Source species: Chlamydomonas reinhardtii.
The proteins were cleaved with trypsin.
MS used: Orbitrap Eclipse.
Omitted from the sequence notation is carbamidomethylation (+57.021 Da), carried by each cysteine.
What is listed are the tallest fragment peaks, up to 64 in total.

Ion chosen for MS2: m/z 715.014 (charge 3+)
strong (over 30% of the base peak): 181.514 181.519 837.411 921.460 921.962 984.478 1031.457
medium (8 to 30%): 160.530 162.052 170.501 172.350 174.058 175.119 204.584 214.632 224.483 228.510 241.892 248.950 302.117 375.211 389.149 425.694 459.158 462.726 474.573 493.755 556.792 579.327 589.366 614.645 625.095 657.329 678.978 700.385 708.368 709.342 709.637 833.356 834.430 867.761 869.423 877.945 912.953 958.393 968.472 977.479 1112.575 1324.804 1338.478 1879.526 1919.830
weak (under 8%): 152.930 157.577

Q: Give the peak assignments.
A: 175.119 (y_1) | 579.327 (y_4) | 708.368 (y_5) | 837.411 (y_6) | 984.478 (y_7) | 1112.575 (y_8) | 556.792 (y_8++) | 834.430 (y_13++) | 877.945 (y_14++) | 921.460 (y_15++) | 614.645 (y_15+++) | 657.329 (y_16+++) | 174.058 (b_1) | 302.117 (b_2) | 389.149 (b_3) | 833.356 (b_7) | 1031.457 (b_9) | 912.953 (y_15-NH3++) | 459.158 (b_4-NH3) | 709.342 (parent-NH3+++) | 921.962 (y_15++ M+1)

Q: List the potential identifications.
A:
#1 (ac)-MQSSSRNPTKFEEYLQR	0.99